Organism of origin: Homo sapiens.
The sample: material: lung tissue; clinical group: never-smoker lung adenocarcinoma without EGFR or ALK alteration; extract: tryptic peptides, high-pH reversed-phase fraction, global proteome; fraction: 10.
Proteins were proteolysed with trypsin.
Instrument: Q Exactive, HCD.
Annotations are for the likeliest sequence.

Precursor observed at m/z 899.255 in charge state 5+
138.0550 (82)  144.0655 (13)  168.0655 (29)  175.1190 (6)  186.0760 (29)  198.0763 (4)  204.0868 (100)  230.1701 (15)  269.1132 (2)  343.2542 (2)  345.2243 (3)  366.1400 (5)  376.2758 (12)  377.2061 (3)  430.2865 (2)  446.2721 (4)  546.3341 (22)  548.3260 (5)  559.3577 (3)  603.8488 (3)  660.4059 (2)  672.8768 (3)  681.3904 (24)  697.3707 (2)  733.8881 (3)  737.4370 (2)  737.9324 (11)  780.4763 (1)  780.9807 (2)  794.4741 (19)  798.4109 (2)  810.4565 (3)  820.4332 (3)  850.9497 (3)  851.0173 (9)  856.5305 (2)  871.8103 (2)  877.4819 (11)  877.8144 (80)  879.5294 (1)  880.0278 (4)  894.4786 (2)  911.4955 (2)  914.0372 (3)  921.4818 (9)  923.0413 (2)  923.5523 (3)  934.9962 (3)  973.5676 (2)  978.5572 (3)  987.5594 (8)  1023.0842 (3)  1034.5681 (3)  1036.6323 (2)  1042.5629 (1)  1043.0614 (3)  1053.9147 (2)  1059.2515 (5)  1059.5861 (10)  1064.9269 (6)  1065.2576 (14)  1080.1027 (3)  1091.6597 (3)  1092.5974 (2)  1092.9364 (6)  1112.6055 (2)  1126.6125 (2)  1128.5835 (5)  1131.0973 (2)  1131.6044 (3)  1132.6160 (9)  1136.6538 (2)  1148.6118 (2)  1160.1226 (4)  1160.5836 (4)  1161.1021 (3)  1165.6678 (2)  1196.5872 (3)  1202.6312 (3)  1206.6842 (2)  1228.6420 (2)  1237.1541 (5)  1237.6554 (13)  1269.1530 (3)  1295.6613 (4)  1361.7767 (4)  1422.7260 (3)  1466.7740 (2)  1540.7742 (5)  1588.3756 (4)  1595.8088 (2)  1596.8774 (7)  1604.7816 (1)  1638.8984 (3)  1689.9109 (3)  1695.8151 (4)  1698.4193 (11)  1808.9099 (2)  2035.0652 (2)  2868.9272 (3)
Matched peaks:
- 138.0550: oxonium HexNAc fragment
- 144.0655: oxonium HexNAc fragment
- 168.0655: oxonium HexNAc-2H2O
- 175.1190: y(1)
- 186.0760: oxonium HexNAc-H2O
- 204.0868: oxonium HexNAc
- 230.1701: whole tag
- 343.2542: b(1)
- 345.2243: y(3)
- 366.1400: oxonium HexHexNAc
- 430.2865: b(2)
- 446.2721: y(4)
- 559.3577: y(5)
- 660.4059: y(6)
- 672.8768: b(10)-NH3++
- 681.3904: b(10)++
- 737.9324: b(11)++
- 794.4741: b(12)++
- 820.4332: y(7)
- 850.9497: y(16)-H2O++
- 851.0173: b(13)++
- 879.5294: b(14)++
- 880.0278: b(14)++ isotope
- 914.0372: b(15)-H2O++
- 921.4818: y(8)
- 923.0413: b(15)++
- 978.5572: b(16)-H2O++
- 987.5594: b(16)++
- 1023.0842: b(17)++
- 1034.5681: y(9)
- 1064.9269: Y0+++
- 1065.2576: Y0+++ isotope
- 1080.1027: b(18)++
- 1132.6160: Y1+++
- 1136.6538: b(19)++
- 1148.6118: y(10)
- 1361.7767: b(10)
- 1596.8774: Y0++
- 1698.4193: Y1++
Peptide candidates:
* [+229.1629]-LSLHRPALEDLLLGSEAN[+1298.4760]LTC[+57.0215]TLTGLR with an M+1 precursor | 0.90
Elemental formula: C186[13C]4H321N42[15N]O78S
Bonds covered: 18 of 26
Residues whose order the peaks leave open: L3-D10, G25-L26